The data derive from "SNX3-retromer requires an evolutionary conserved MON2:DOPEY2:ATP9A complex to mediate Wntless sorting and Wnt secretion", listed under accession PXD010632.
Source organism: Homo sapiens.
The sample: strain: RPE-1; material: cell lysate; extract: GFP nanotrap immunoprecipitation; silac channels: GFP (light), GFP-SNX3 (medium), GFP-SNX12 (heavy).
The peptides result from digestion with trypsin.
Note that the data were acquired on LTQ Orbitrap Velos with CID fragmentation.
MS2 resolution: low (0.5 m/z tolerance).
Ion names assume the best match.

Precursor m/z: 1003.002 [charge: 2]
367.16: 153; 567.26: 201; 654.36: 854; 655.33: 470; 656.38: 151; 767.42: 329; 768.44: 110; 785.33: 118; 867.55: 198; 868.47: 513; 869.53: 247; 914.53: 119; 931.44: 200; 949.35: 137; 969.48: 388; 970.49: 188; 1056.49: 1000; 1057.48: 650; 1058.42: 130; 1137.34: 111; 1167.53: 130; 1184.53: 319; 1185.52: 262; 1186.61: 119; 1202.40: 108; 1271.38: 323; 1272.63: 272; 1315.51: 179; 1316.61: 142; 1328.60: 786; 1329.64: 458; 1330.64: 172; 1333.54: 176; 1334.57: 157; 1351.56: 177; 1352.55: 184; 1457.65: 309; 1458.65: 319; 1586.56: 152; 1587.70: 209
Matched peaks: y3+ +SEK[Label:2H(4)] at 367.16, y5+ +SL at 567.26, y6+ +S at 654.36, y7+ +I at 767.42, y8+ +T at 868.47, y9+ +T at 969.48, y10+ +S at 1056.49, y11+ +Q at 1184.53, y13+ +GS at 1328.60, y14+ +E at 1457.65, y15+ +E at 1586.56, y16++ +F at 867.55, b9+ at 949.35, b11+ +ST at 1137.34, b13+ +TI at 1351.56, y11-NH3+ at 1167.53, b9-H2O+ at 931.44, b13-H2O+ at 1333.54, y6+ M+1 at 655.33, y7+ M+1 at 768.44, y8+ M+1 at 869.53, y9+ M+1 at 970.49, y10+ M+1 at 1057.48, y11+ M+1 at 1185.52, y13+ M+1 at 1329.64, b13+ M+1 at 1352.55, y14+ M+1 at 1458.65
Interpretation: SLAFEEGSQSTTISSLSEK[Label:2H(4)]
Certainty: high
Mods: a SILAC label on K19
Theoretical neutral mass: 2003.9837 Da
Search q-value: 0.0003
From protein: Serine-protein kinase ATM (ATM, Q13315)
Protein's organism: Homo sapiens
Precursor neutral mass: 2003.989 Da